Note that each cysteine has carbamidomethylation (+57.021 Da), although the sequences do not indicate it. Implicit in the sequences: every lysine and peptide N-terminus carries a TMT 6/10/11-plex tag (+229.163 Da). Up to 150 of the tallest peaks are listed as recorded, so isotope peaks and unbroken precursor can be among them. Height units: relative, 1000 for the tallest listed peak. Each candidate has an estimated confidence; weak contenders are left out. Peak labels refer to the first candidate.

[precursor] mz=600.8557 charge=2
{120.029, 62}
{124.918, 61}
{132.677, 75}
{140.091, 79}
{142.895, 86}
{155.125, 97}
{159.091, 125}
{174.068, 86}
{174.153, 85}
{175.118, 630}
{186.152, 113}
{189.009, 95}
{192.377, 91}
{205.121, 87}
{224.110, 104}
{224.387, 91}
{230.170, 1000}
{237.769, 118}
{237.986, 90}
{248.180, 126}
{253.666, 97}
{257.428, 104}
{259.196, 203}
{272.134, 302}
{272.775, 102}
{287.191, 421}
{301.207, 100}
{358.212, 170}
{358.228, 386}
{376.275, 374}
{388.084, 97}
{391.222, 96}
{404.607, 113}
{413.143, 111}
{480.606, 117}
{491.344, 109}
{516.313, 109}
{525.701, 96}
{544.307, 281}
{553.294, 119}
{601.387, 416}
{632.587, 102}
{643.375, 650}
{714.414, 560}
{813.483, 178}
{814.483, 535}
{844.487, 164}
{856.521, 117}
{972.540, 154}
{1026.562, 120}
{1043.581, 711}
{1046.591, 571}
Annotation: 175.12: y1 +R | 287.19: b1 +G | 358.23: b2 +A | 544.31: b3 +W | 643.38: b4 +V | 714.41: b5 +A | 813.48: b6 +V | 272.13: y2-NH3 | 259.20: a1 | 516.31: a3 | 159.09: imm(W) | 230.17: intact tag
Top hit: GAWVAVVNR
Match probability: 99%
Monoisotopic mass: 1199.6978 Da
Intensity explained: 44%
Cleavages seen: 7 of 8
Precursor neutral mass: 1199.697 Da

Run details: Digestion enzyme: trypsin. For these measurements the instrument was Orbitrap Fusion Lumos.